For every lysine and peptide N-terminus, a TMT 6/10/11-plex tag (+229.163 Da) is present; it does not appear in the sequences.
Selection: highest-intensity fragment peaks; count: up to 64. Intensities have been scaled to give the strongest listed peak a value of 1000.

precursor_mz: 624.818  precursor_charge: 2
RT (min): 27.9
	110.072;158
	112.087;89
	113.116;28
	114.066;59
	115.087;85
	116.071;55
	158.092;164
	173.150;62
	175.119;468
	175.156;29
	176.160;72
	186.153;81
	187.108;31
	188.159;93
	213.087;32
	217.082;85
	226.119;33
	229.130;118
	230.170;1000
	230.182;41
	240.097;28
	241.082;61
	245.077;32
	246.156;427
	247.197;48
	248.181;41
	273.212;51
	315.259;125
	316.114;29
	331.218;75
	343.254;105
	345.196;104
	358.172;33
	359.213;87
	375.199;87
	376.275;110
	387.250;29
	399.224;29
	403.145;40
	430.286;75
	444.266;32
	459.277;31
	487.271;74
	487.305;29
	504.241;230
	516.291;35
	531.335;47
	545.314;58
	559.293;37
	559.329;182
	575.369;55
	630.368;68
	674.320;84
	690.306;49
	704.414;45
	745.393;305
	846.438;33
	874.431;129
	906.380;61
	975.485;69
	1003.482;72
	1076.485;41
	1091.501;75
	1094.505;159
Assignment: LSEADEEAR [99%]
Mods: only the fixed ones
Elemental formula: C48[13C]4H86N13[15N]O21
Backbone bonds with an ion: 8 of 8
Organism: Pisum sativum
Precursor neutral mass: 1247.621 Da
Peak annotations: imm(R-17) 112.087, y1-17 158.092, y1 175.119, internal-SE 217.082, y2-17 229.130, intact tag 230.170, internal-DE 245.077, y2 246.156, a1 315.259, internal-EAD 316.114, b1 343.254, y3-17 358.172, y3 375.199, internal-SEAD 403.145, b2 430.286, y4 504.241, a3 531.335, b3 559.329, b4 630.368, y6 690.306, b5 745.393, a6 846.438, b6 874.431, y8 906.380, a7 975.485, b7 1003.482

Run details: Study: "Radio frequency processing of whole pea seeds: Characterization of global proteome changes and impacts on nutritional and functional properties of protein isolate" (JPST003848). The origin of the sample is Lathyrus oleraceus subsp. oleraceus. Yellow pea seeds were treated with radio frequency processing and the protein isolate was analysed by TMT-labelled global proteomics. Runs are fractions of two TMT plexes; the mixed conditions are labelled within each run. Sample details: material: seed protein isolate. Proteolysis: trypsin. Recorded with HCD fragmentation (instrument: Q Exactive).